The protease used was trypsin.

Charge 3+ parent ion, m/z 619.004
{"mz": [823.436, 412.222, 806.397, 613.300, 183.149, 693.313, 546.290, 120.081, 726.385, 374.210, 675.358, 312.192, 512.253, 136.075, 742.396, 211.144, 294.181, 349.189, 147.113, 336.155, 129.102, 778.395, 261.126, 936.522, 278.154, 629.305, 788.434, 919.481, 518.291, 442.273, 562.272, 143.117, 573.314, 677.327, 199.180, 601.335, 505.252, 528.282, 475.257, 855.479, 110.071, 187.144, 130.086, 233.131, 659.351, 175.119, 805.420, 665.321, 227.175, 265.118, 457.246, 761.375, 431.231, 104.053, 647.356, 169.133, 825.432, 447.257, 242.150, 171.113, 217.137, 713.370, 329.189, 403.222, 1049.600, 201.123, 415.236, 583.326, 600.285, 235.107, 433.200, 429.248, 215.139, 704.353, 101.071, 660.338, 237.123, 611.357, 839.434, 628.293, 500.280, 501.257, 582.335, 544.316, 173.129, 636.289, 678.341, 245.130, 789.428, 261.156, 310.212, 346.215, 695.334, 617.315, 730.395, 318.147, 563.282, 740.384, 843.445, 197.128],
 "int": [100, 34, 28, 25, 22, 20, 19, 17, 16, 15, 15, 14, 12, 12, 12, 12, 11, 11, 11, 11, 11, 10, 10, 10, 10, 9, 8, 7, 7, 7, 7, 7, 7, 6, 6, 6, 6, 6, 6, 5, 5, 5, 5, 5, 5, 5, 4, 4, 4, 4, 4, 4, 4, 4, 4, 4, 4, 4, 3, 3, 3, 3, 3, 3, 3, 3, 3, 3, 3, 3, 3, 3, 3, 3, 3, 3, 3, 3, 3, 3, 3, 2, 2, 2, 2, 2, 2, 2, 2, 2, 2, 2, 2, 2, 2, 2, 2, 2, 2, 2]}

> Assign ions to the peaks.
104.053 (M immonium); 129.102 (y1-18); 130.086 (y1-17); 136.075 (Y immonium); 143.117 (int. GL-28); 147.113 (y1); 171.113 (int. GL); 183.149 (int. LP-28); 187.144 (int. LT-28); 197.128 (b2-64); 199.180 (int. LL-28); 211.144 (int. LP); 215.139 (int. LT); 217.137 (int. LM-28); 227.175 (int. LL); 233.131 (a2); 235.107 (int. YA); 237.123 (int. TY-28); 245.130 (int. LM); 261.126 (b2); 265.118 (int. TY); 278.154 (y2); 294.181 (int. PLT-18); 310.212 (b3-64); 312.192 (int. PLT); 318.147 (int. TYA-18); 336.155 (int. TYA); 346.215 (a3); 349.189 (y3); 374.210 (b3); 412.222 (y7^2); 415.236 (int. MGLL); 475.257 (int. PLTY); 505.252 (b4); 512.253 (y4); 546.290 (int. PLTYA); 613.300 (y5); 636.289 (b5); 665.321 (a6); 677.327 (int. PLTYAM); 693.313 (b6); 726.385 (y6); 742.396 (b7-64); 789.428 (y14-17^2); 805.420 (y7-18); 806.397 (b7); 823.436 (y7); 855.479 (b8-64); 919.481 (b8); 936.522 (y8); 1049.600 (y9)

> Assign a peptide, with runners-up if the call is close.
M(ox)LLMMGLLLPLTYAMK
Confidence in the match: strong, 95%
Could also be: nothing close